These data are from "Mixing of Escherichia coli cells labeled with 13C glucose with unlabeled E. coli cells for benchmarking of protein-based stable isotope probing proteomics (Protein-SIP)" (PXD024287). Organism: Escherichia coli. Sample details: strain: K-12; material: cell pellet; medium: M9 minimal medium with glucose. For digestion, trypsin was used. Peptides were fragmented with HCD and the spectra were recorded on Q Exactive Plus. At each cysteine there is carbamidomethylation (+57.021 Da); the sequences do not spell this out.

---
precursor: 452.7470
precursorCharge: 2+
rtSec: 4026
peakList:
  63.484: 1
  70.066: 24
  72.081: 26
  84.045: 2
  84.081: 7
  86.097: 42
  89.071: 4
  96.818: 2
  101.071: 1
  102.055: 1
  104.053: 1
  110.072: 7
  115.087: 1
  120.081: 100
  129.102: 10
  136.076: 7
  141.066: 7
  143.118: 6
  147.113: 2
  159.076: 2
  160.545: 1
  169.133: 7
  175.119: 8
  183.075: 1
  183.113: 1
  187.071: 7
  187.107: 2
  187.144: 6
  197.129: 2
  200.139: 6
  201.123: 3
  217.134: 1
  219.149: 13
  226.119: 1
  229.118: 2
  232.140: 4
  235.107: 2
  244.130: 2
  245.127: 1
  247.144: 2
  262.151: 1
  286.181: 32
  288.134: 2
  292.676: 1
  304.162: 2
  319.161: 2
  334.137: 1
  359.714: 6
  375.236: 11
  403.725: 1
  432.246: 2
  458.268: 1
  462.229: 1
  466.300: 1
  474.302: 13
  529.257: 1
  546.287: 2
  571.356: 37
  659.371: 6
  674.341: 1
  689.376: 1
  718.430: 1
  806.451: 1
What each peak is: 175.119 = y1 +R | 262.151 = y2 +S | 375.236 = y3 +L | 474.302 = y4 +V | 571.356 = y5 +P | 286.181 = y5^2+ | 718.430 = y6 +F | 359.714 = y6^2+ | 187.071 = b2 +AD | 334.137 = b3 +F | 245.127 = y2-NH3 | 159.076 = a2 | 169.133 = int(PV-CO) | 183.113 = int(LS-H2O) | 197.129 = int(PV) | 201.123 = int(LS) | 70.066 = immonium P | 72.081 = immonium V | 86.097 = immonium L/I | 120.081 = immonium F
Suggested sequence: ADFPVLSR (confident, 99%)
Calculated monoisotopic mass: 903.4814 Da
Mass error: -2.2 ppm
Explained intensity: 71%
Bonds covered: 6 of 7
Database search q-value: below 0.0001
Organism: Escherichia coli
Precursor neutral mass: 903.479 Da
Order not shown by the fragments: A1-D2
Looks chimeric with: VFLNIGDK [z=2] - 147.113 = y1 | 247.144 = b2 | 319.161 = y3 | 432.246 = y4 | 546.287 = y5 | 659.371 = y6